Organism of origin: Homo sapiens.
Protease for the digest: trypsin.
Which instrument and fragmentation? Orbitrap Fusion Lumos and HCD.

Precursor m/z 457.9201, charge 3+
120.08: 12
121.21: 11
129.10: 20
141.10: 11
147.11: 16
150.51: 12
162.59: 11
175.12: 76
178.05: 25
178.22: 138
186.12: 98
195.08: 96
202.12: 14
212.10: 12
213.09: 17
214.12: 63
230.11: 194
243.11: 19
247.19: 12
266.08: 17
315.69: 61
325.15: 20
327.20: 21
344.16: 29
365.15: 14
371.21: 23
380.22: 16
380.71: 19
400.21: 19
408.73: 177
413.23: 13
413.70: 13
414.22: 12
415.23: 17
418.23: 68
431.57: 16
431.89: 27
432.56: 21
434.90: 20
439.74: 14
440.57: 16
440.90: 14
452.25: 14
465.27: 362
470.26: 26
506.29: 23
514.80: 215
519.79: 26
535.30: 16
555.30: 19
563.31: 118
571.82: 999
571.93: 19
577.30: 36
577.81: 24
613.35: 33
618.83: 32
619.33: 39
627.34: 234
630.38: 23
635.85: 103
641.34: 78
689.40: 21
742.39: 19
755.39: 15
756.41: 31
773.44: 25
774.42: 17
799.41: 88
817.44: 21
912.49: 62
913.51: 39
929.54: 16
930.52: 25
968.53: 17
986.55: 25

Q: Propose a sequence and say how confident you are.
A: TQNVLGEK[GG]GRR (99%)

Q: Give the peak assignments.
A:
y1 +R: 175.12
y4 +K[GG]GR: 630.38
y4²⁺: 315.69
y5²⁺ +E: 380.22
y6²⁺ +G: 408.73
y7 +L: 929.54
y7²⁺: 465.27
y8²⁺ +V: 514.80
y9²⁺ +N: 571.82
y10²⁺ +Q: 635.85
b2 +TQ: 230.11
b3 +N: 344.16
y3-NH3: 371.21
y4-NH3: 613.35
y5-NH3: 742.39
y6-NH3: 799.41
y6-NH3²⁺: 400.21
y7-NH3: 912.49
y8-NH3²⁺: 506.29
y9-NH3²⁺: 563.31
y10-NH3²⁺: 627.34
b2-H2O: 212.10
b2-NH3: 213.09
a2: 202.12
internal-NV-CO: 186.12
internal-NV: 214.12
internal-QN: 243.11
internal-NVL: 327.20

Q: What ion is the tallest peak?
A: The m/z 571.82 peak is y9²⁺, meaning the last 9 residues (NVLGEKGRR), charge 2+.

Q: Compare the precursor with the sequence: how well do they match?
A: Referenced to the computed m/z of 457.9199, the error is +0.4 ppm.

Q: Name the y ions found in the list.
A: y1, y4, y5, y6, y7, y8, y9 and y10.

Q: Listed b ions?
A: b2 and b3.